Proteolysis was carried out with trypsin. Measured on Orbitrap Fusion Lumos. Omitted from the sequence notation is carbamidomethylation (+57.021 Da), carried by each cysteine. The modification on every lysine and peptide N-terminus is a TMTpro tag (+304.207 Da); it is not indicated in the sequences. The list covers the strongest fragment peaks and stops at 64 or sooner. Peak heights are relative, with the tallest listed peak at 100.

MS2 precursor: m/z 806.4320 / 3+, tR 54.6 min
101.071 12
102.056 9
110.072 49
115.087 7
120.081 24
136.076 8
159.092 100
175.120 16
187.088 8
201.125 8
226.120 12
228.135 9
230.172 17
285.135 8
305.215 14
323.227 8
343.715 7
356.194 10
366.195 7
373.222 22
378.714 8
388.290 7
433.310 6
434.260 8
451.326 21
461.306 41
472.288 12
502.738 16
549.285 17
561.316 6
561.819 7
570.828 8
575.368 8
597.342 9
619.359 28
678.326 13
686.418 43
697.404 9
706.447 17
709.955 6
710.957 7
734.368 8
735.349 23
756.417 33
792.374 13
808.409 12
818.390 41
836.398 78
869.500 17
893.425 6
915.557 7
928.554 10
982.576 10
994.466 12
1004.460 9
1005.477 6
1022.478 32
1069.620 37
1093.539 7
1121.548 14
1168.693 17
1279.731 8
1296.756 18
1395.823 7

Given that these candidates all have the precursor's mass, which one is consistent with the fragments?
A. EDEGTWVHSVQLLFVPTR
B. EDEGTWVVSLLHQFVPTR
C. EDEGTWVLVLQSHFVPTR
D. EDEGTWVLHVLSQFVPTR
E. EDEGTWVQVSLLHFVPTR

E
Matched b and y ions by option: 13 for A, 13 for B, 15 for C, 13 for D and 19 for E.

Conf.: 99%
Assignments: imm. Q 101.071 | imm. E 102.056 | imm. H 110.072 | imm. F 120.081 | imm. W 159.092 | y1 175.120 | internal-SL 201.125 | y4-17^2 228.135 | internal-HF 285.135 | cleaved tag 305.215 | y3-17 356.194 | y3 373.222 | y6^2 378.714 | b1 434.260 | y4 472.288 | b2 549.285 | y5 619.359 | b3 678.326 | b4 735.349 | y6 756.417 | b5-18 818.390 | b5 836.398 | y7 869.500 | y8 982.576 | b6-18 1004.460 | b6 1022.478 | y9 1069.620 | b7 1121.548 | y10 1168.693 | y11-17 1279.731 | y11 1296.756 | y12 1395.823